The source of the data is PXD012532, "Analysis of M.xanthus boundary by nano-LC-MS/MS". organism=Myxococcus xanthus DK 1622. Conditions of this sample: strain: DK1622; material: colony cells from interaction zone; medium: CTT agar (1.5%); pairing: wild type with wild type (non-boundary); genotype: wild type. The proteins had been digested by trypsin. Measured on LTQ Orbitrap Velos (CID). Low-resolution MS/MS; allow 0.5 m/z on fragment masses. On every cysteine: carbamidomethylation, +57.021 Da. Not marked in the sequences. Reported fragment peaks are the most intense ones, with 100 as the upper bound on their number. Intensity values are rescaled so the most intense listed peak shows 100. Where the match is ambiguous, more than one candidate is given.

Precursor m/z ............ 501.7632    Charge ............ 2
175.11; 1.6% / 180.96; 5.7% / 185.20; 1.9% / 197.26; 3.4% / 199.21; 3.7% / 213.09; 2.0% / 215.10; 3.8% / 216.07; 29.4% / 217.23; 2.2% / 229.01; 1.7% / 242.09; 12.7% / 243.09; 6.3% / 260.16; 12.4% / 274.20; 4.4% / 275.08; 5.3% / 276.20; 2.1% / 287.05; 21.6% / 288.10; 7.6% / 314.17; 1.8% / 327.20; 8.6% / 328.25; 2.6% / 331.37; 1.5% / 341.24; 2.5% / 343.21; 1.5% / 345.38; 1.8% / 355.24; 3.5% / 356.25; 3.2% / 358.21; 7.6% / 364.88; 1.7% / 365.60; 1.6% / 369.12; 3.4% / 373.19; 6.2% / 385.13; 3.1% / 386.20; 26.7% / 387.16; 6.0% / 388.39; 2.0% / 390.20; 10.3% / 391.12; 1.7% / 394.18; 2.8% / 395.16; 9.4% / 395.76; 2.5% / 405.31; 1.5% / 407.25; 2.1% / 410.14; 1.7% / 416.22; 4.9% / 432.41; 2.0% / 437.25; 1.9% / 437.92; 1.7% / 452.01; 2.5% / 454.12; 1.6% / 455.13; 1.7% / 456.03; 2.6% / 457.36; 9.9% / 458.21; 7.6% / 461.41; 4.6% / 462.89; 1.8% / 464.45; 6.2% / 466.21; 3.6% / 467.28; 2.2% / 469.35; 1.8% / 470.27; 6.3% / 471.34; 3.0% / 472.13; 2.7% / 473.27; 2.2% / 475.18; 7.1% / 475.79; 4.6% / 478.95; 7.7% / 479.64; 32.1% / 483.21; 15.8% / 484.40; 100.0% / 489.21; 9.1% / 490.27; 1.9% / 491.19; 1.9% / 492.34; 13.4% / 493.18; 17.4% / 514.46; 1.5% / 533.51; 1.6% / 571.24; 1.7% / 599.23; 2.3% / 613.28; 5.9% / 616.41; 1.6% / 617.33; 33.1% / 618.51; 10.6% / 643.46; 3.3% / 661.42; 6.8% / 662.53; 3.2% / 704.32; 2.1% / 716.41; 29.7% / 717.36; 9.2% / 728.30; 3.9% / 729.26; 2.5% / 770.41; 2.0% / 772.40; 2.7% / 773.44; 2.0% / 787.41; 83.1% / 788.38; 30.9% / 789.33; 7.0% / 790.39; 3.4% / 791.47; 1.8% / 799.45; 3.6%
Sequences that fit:
1) SQAVQVDAGK [secure]
Chemical formula: C41H71N13O16 | Theoretical neutral mass: 1001.5142 Da | Error: -2.3 ppm | Matched intensity: 43% | Backbone bonds with an ion: 7 of 9 | Neutral mass: 1001.512 Da | Residues the ladder does not order: S1-Q2, G9-K10
Matched peaks: 216.07 [b2]; 275.08 [y3]; 287.05 [b3]; 358.21 [a4]; 369.12 [b4-NH3]; 373.19 [y4-NH3]; 386.20 [b4]; 387.16 [b4 isotope]; 390.20 [y4]; 391.12 [y4 isotope]; 489.21 [y5]; 490.27 [y5 isotope]; 613.28 [b6]; 617.33 [y6]; 618.51 [y6 isotope]; 716.41 [y7]; 717.36 [y7 isotope]; 728.30 [b7]; 787.41 [y8]; 788.38 [y8 isotope]; 799.45 [b8]